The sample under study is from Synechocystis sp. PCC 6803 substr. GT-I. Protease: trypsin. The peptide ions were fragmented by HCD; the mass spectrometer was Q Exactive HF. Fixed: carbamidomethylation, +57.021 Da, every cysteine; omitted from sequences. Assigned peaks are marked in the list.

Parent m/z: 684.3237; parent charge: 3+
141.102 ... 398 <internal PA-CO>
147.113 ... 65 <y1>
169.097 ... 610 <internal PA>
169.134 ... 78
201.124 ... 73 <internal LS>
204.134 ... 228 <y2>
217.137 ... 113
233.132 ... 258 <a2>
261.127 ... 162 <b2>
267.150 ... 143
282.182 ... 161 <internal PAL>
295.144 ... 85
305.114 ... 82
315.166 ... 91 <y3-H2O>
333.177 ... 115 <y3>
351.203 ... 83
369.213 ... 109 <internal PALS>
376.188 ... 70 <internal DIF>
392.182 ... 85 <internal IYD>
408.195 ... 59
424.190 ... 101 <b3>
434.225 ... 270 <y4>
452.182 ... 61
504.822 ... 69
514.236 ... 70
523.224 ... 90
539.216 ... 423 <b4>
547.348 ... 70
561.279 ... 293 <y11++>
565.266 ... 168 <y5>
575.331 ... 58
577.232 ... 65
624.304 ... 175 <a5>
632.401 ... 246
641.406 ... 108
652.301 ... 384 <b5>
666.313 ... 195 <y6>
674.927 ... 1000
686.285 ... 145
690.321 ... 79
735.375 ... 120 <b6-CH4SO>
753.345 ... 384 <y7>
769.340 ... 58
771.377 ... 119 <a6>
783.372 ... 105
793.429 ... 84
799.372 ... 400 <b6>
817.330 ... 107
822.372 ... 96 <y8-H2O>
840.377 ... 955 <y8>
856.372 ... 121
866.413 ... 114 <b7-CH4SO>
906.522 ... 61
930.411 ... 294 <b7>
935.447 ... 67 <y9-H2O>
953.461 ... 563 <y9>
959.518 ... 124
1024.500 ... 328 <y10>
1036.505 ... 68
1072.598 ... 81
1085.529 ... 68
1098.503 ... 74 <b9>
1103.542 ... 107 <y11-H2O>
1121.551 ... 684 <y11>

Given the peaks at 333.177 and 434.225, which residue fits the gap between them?
The distance between the peaks is 101.048, which fits the residue mass of threonine (T), 101.048.

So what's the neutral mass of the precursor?
(m/z − 1.00728) × 3 = 2049.949 Da.

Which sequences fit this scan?
M[Oxidation]IYDIFMPALSSTMTEGK (confidence 0.99)